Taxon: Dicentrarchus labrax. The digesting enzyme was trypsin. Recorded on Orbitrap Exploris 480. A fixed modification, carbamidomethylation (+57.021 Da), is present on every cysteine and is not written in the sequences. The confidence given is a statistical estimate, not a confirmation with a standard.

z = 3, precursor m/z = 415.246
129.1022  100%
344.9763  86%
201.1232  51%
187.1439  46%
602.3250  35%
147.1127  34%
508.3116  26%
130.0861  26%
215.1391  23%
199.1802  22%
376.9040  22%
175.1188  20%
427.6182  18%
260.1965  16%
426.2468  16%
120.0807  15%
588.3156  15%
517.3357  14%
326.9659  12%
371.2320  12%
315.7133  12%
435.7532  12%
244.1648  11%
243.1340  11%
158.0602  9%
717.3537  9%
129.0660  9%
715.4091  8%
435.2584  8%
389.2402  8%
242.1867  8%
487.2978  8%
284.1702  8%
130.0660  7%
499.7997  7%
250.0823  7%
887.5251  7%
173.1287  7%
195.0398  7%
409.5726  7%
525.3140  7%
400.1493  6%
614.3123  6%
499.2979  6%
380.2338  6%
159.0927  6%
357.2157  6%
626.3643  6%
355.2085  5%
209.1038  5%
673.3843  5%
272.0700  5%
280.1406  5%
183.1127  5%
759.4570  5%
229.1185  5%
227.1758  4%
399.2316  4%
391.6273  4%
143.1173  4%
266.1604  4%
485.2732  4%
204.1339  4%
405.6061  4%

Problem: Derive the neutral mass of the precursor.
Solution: Result 1242.716 Da; calc: (m/z − 1.00728) × 3.

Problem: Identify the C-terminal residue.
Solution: Lysine [K].

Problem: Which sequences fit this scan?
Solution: DLKQEIKELK (very strong)

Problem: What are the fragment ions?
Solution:
| m/z | ion |
|---|---|
| 129.1022 | y1-H2O |
| 130.0861 | y1-NH3 |
| 147.1127 | y1 |
| 201.1232 | a2 |
| 229.1185 | b2 |
| 242.1867 | y2-H2O |
| 260.1965 | y2 |
| 315.7133 | y5^2+ |
| 357.2157 | b3 |
| 371.2320 | y3-H2O |
| 376.9040 | y9^3+ |
| 380.2338 | y6^2+ |
| 389.2402 | y3 |
| 409.5726 | p-NH3^3+ |
| 435.2584 | y7-H2O^2+ |
| 435.7532 | y7-NH3^2+ |
| 485.2732 | b4 |
| 499.7997 | y8-NH3^2+ |
| 508.3116 | y8^2+ |
| 517.3357 | y4 |
| 614.3123 | b5 |
| 759.4570 | y6 |
| 887.5251 | y7 |